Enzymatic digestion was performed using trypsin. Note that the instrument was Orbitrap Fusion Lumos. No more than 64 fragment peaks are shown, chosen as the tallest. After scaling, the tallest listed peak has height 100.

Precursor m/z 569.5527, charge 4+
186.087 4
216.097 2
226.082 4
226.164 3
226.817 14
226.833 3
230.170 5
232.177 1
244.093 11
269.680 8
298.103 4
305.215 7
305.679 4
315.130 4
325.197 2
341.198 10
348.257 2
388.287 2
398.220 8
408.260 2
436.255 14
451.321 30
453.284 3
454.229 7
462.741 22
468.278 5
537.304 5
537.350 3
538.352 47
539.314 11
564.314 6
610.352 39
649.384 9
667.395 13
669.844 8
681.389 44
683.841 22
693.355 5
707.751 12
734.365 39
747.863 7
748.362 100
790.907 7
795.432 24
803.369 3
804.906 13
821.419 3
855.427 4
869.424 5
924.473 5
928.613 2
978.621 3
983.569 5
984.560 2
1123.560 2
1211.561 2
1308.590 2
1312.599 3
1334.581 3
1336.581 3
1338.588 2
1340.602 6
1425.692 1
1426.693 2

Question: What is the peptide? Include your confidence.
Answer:
1. (tmtpro)-MQEQYRPEEIESK(tmtpro) (0.99)

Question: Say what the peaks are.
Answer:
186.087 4 unknown
216.097 2 unknown
226.082 4 unknown
226.164 3 y1(2+)
226.817 14 unknown
226.833 3 unknown
230.170 5 unknown
232.177 1 unknown
244.093 11 unknown
269.680 8 y2(2+)
298.103 4 unknown
305.215 7 cleaved tag
305.679 4 unknown
315.130 4 unknown
325.197 2 y3-18(2+)
341.198 10 unknown
348.257 2 unknown
388.287 2 unknown
398.220 8 unknown
408.260 2 a1
436.255 14 b1
451.321 30 y1
453.284 3 unknown
454.229 7 unknown
462.741 22 unknown
468.278 5 unknown
537.304 5 unknown
537.350 3 unknown
538.352 47 y2
539.314 11 unknown
564.314 6 b2
610.352 39 unknown
649.384 9 y3-18
667.395 13 y3
669.844 8 unknown
681.389 44 unknown
683.841 22 b8(2+)
693.355 5 b3
707.751 12 unknown
734.365 39 unknown
747.863 7 unknown
748.362 100 b9(2+)
790.907 7 unknown
795.432 24 unknown
803.369 3 unknown
804.906 13 b10(2+)
821.419 3 b4
855.427 4 unknown
869.424 5 b11(2+)
924.473 5 unknown
928.613 2 unknown
978.621 3 unknown
983.569 5 unknown
984.560 2 unknown
1123.560 2 b6-17
1211.561 2 unknown
1308.590 2 unknown
1312.599 3 unknown
1334.581 3 unknown
1336.581 3 unknown
1338.588 2 unknown
1340.602 6 unknown
1425.692 1 unknown
1426.693 2 unknown

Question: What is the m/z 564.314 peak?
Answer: The signal at m/z 564.314 corresponds to b2, namely the first 2 residues (MQ), charge 1+.

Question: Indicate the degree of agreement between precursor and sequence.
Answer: Compared with the calculated m/z (569.5526), the error amounts to +0.2 ppm.